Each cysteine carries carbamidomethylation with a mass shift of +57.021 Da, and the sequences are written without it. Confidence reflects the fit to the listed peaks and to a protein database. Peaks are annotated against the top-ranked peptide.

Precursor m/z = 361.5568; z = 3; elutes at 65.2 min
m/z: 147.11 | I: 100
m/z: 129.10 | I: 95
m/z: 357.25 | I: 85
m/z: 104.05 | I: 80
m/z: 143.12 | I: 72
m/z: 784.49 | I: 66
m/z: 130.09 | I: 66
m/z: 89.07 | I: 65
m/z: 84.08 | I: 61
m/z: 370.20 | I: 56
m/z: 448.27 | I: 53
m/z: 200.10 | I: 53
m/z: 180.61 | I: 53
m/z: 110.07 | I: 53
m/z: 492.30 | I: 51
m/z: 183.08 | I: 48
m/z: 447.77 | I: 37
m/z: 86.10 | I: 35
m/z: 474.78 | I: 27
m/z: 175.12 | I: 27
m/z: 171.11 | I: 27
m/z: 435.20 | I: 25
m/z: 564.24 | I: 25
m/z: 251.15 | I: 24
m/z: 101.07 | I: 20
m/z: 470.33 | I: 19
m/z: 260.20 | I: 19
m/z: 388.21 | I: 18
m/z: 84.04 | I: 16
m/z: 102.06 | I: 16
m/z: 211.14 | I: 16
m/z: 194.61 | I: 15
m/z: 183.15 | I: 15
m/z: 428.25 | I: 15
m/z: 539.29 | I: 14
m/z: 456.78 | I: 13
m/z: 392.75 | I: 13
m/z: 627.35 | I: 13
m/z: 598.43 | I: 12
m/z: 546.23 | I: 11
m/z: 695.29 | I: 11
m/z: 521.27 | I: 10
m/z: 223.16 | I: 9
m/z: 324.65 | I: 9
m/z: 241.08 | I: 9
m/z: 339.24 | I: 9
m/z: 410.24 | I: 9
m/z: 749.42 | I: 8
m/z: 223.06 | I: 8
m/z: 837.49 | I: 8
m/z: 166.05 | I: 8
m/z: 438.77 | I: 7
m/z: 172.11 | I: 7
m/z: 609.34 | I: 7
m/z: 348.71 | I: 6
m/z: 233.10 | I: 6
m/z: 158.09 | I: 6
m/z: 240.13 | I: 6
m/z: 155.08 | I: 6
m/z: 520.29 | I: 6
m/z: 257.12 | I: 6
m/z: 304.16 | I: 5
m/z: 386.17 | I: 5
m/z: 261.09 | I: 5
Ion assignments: 147.11 -> y1 +K, 260.20 -> y2 +L, 357.25 -> y3 +P, 470.33 -> y4 +L, 598.43 -> y5 +K, 784.49 -> y7 +GE, 392.75 -> y7^2, 456.78 -> y8^2 +Q, 492.30 -> y9^2 +A, 171.11 -> b2 +VA, 129.10 -> y1-H2O, 130.09 -> y1-NH3, 339.24 -> y3-H2O, 447.77 -> y8-H2O^2, 448.27 -> y8-NH3^2, 143.12 -> a2, 257.12 -> int AQG, 386.17 -> int AQGE, 428.25 -> int GEKL, 84.04 -> Imm-E-H2O, 84.08 -> Imm-K-NH3, 86.10 -> Imm-L/I, 101.07 -> Imm-Q, 102.06 -> Imm-E
Best match: VAQGEKLPLK - very strong, 99%
Modifications: none
Calculated mass: 1081.6495 Da
Precursor error: -0.9 ppm
Explained intensity: 53%
Backbone bonds with an ion: 8 of 9
Protein's organism: Caenorhabditis elegans
Order not shown by the fragments: G4-E5

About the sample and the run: In terms of species, the sample is from Caenorhabditis elegans. Conditions of this sample: material: whole animals, neuronal proteins labelled by TurboID; genotype: pan-neuronal pkc-1(A160E) gain of function; pan-neuronal TurboID; time: young adult; extract: streptavidin-enriched proteins, phosphopeptides. enzyme=trypsin. Instrument: Q Exactive HF; fragmentation: HCD.